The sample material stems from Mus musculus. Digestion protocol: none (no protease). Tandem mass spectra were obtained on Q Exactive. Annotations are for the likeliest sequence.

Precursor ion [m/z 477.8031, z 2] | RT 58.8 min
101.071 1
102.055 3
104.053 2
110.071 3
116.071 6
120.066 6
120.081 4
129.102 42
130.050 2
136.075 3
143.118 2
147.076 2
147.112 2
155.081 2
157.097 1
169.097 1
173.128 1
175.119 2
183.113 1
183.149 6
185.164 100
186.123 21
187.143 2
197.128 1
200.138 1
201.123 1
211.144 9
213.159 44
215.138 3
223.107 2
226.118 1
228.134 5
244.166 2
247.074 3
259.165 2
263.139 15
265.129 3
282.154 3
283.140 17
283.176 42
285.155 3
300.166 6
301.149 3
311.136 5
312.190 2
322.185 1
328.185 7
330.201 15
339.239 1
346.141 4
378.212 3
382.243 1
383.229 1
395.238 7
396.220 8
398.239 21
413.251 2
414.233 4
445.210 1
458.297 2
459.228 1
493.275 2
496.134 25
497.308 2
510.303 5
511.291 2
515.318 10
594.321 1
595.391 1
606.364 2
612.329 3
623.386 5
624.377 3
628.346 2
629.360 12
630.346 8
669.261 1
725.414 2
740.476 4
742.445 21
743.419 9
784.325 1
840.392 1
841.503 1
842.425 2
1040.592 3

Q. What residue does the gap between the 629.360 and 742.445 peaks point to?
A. That is a gap of 113.085, so it matches leucine or isoleucine (L/I) (residue mass 113.084).

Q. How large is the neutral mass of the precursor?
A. 953.592 Da, from (m/z − 1.00728) × 2.

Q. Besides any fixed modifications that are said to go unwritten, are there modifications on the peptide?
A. No, none to report.

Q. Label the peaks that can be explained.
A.
| m/z | ion |
|---|---|
| 120.07 | y1 +T |
| 330.20 | y3 +PI |
| 458.30 | y4 +K |
| 515.32 | y5 +G |
| 629.36 | y6 +N |
| 742.45 | y7 +I |
| 213.16 | b2 +LV |
| 497.31 | b5 +ING |
| 102.06 | y1-H2O |
| 215.14 | y2-H2O |
| 312.19 | y3-H2O |
| 612.33 | y6-NH3 |
| 725.41 | y7-NH3 |
| 185.16 | a2 |
| 283.18 | internal GKP |
| 285.16 | internal ING |
| 300.17 | internal NGK |
| 339.24 | internal KPI |
| 413.25 | internal INGK |

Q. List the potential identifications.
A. LVINGKPIT
Est. probability: 99%

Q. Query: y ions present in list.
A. y1, y3, y4, y5, y6 and y7.

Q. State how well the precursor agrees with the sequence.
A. We calculate m/z 477.8028, so the error is +0.7 ppm.

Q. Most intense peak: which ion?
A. m/z 185.164 corresponds to a2, i.e. the first 2 residues (LV), charge 1+, minus CO.